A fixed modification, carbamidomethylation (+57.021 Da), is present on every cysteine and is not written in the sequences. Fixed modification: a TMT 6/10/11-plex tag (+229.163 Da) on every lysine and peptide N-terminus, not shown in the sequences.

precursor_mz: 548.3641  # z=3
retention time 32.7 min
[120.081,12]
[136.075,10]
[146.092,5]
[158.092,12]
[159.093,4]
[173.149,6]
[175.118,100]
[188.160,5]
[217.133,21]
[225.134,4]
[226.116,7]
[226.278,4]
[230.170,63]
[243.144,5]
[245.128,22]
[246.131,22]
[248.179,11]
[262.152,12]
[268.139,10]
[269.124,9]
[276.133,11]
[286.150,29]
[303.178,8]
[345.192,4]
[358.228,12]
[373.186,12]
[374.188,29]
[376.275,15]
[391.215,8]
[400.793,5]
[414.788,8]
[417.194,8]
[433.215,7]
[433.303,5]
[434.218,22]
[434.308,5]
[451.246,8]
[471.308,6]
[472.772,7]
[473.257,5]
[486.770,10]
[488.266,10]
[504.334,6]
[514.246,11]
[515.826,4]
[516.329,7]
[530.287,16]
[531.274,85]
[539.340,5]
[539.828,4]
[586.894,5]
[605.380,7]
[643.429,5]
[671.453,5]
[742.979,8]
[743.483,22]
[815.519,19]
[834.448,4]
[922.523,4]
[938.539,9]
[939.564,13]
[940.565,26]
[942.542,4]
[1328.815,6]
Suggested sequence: QIKPLTQK (highly likely, 90%)
Molecular formula: C67[13C]12H138N15[15N]3O18 | Calculated monoisotopic mass: 1642.0750 Da | Precursor mass error: -2.8 ppm | Matched intensity: 17% | Backbone bonds with an ion: 6 of 7 | Species: Homo sapiens
Peaks accounted for:
cleaved tag 230.170
y5 815.519
y1 376.275
b1 358.228
b3++ 414.788
y3 605.380
y2 504.334
b2 471.308
y7++ 643.429
y6++ 586.894

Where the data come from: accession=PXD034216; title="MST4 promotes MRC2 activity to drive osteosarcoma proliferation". Sample from Homo sapiens. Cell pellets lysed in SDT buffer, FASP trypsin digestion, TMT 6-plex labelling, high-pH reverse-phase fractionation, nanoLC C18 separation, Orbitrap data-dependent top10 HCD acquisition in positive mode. Enzyme: trypsin. Run on Orbitrap Fusion, fragmented with HCD.